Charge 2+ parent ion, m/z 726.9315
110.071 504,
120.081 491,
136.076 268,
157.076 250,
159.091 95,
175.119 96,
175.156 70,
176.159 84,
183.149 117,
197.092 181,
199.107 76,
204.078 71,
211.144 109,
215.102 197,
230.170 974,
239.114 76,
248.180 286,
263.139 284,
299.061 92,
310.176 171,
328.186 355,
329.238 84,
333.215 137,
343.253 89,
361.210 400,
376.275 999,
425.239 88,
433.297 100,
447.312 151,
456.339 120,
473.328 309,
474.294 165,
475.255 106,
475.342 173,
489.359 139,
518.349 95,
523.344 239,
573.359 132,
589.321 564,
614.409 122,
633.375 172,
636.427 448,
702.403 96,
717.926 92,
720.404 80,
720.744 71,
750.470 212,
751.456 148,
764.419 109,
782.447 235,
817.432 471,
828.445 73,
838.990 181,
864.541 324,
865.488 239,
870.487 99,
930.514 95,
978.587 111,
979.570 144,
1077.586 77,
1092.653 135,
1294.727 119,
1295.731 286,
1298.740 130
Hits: {"(tmt)-MLDIDIFK(tmt)": "near certain, 99%"}
PTMs: a TMT 6/10/11-plex tag on the N-terminus and a TMT 6/10/11-plex tag on K8
Chemical formula: C62[13C]8H115N11[15N]2O17S
Cleavages seen: 7 of 7
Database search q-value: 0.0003
Taxon: Oceanidesulfovibrio marinus
Peptide ends: one end was not made by the enzyme
Fragment annotation: 120.081 [Imm-F] | 230.170 [intact tag] | 333.215 [a1] | 361.210 [b1] | 376.275 [y1] | 474.294 [b2] | 523.344 [y2] | 589.321 [b3] | 636.427 [y3] | 702.403 [b4] | 717.926 [parent-H2O++] | 751.456 [y4] | 817.432 [b5] | 864.541 [y5] | 930.514 [b6] | 979.570 [y6] | 1077.586 [b7] | 1092.653 [y7]

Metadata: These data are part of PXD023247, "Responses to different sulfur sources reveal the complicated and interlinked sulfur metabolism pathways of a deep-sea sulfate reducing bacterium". The sample originates from Oceanidesulfovibrio marinus. Recorded for this sample: run type: fraction series; strain: CS1; material: cells. The digesting enzyme was trypsin. Run on Q Exactive Plus, fragmented with HCD.